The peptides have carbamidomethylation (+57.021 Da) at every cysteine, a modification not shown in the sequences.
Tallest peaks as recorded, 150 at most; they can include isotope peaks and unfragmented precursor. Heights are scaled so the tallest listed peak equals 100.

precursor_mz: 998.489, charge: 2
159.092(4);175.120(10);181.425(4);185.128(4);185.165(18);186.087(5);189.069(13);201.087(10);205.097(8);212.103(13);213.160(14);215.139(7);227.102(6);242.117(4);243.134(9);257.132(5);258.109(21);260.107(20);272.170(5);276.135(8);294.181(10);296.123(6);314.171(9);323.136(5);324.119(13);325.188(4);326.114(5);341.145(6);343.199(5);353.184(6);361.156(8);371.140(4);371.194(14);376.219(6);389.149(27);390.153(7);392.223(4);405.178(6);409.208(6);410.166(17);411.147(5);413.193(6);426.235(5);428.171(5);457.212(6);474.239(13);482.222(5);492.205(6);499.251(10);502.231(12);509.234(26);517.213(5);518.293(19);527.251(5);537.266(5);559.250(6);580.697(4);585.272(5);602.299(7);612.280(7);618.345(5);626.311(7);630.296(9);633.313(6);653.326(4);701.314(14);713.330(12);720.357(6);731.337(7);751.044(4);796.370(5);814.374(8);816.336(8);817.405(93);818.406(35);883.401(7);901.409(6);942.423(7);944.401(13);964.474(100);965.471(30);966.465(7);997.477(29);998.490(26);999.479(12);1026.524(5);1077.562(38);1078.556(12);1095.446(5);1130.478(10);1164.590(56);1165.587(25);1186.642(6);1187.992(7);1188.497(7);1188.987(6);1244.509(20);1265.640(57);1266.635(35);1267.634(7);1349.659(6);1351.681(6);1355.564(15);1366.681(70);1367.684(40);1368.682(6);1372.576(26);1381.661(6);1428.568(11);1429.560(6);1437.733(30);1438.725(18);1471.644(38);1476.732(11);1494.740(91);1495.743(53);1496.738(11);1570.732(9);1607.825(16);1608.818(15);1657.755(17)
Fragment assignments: 175.120: y(1) +R; 518.293: y(4) +EIT; 633.313: y(5) +D; 720.357: y(6) +S; 817.405: y(7) +P; 964.474: y(8) +F; 1077.562: y(9) +I; 1164.590: y(10) +S; 1265.640: y(11) +T; 1366.681: y(12) +T; 1437.733: y(13) +A; 1494.740: y(14) +G; 1607.825: y(15) +L; 189.069: b(2) +MG; 260.107: b(3) +A; 389.149: b(4) +E; 502.231: b(5) +L; 559.250: b(6) +G; 630.296: b(7) +A; 731.337: b(8) +T; 1349.659: y(12)-NH3; 1476.732: y(14)-H2O; 371.140: b(4)-H2O; 612.280: b(7)-H2O; 713.330: b(8)-H2O; 814.374: b(9)-H2O; 901.409: b(10)-H2O; 361.156: a(4); 474.239: a(5); 602.299: a(7); 998.490: precursor^2; 201.087: int(AE); 215.139: int(IT); 243.134: int(EL); 258.109: int(GAE); 314.171: int(AEL); 343.199: int(LGAT); 371.194: int(GAEL); 390.153: b(4) isotope; 818.406: y(7) isotope; 965.471: y(8) isotope; 1078.556: y(9) isotope; 1165.587: y(10) isotope; 1266.635: y(11) isotope; 1267.634: y(11) 2nd isotope; 1367.684: y(12) isotope; 1368.682: y(12) 2nd isotope; 1438.725: y(13) isotope; 1495.743: y(14) isotope; 1496.738: y(14) 2nd isotope; 1608.818: y(15) isotope
Top candidate: MGAELGATTSIFPSDEITR (confidence 99%)
Matched intensity: 65%
Backbone bonds with an ion: 15 of 18
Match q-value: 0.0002
Protein: Aconitate hydratase A (aco, O67656)
Protein positions: 214-232
Taxon: Aquifex aeolicus
Cleavage: one end was not made by the enzyme
Residues whose order the peaks leave open: M1-G2, E16-T18

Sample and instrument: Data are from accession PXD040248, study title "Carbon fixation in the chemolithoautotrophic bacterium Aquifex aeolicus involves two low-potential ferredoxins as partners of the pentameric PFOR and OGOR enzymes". Source species: Aquifex aeolicus. Sample details: strain: VF5; material: cells; medium: SME mineral medium with thiosulfate under H2/CO2; time: late exponential phase; extract: total protein extract (5% SDS), S-Trap digestion. Protease used: trypsin. The spectra come from Q Exactive, and fragmentation was by HCD.